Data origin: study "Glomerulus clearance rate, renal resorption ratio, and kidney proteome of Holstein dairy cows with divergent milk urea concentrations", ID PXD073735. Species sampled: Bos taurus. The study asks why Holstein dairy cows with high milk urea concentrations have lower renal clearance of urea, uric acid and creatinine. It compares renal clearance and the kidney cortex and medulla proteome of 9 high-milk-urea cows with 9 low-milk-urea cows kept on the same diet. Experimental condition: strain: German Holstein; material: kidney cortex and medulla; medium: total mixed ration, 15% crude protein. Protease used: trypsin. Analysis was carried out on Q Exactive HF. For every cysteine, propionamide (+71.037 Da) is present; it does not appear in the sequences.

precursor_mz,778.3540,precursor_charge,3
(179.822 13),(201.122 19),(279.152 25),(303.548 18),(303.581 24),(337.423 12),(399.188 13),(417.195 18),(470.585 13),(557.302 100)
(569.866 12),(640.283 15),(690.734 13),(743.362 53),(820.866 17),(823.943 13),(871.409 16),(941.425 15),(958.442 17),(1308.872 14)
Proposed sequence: LSESPGSPNSSSSGTSQGEPSPTR, tentative
Measured neutral mass: 2332.040 Da
Peak assignments:
557.302: y5
279.152: y5++
743.362: y7
871.409: y8
958.442: y9
201.122: b2
417.195: b4
941.425: y9-NH3
399.188: b4-H2O
640.283: b7-H2O